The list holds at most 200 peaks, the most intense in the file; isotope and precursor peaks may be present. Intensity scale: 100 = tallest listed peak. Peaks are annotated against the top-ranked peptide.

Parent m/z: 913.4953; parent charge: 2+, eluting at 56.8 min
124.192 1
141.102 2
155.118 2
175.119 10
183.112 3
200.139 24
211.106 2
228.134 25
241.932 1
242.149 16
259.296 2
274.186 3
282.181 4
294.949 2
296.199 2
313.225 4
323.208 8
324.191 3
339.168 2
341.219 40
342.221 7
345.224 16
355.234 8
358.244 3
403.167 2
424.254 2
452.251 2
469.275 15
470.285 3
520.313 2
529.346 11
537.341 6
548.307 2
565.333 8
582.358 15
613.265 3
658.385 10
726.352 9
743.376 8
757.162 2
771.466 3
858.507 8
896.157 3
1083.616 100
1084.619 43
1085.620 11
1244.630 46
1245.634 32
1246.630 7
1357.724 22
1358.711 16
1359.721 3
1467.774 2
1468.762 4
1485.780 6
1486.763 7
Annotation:
| m/z | ion |
|---|---|
| 175.119 | y1 |
| 200.139 | a2 |
| 211.106 | b2-NH3 |
| 228.134 | b2 |
| 242.149 | internal-LQ |
| 274.186 | y2 |
| 313.225 | a3 |
| 323.208 | b3-H2O |
| 324.191 | b3-NH3 |
| 341.219 | b3 |
| 342.221 | b3 M+1 |
| 345.224 | y3 |
| 355.234 | internal-LLQ |
| 452.251 | b4-NH3 |
| 469.275 | b4 |
| 529.346 | y5 |
| 565.333 | b5-NH3 |
| 582.358 | b5 |
| 658.385 | y6 |
| 743.376 | y13^2 |
| 771.466 | y7 |
| 858.507 | y8 |
| 1244.630 | y11 |
| 1245.634 | y11 M+1 |
| 1246.630 | y11 M+2 |
| 1357.724 | y12 |
| 1467.774 | y13-H2O |
| 1468.762 | y13-NH3 |
| 1485.780 | y13 |
Best candidate: NLLQLC(+57.02)PQ(+0.98)SLEALAVR 0.99
Molecular formula: C79H136N22O25S
Bond coverage: 11 of 15
Measured neutral mass: 1824.976 Da

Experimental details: Taxonomy: Homo sapiens. The peptides result from digestion with trypsin. Precursors were fragmented using HCD.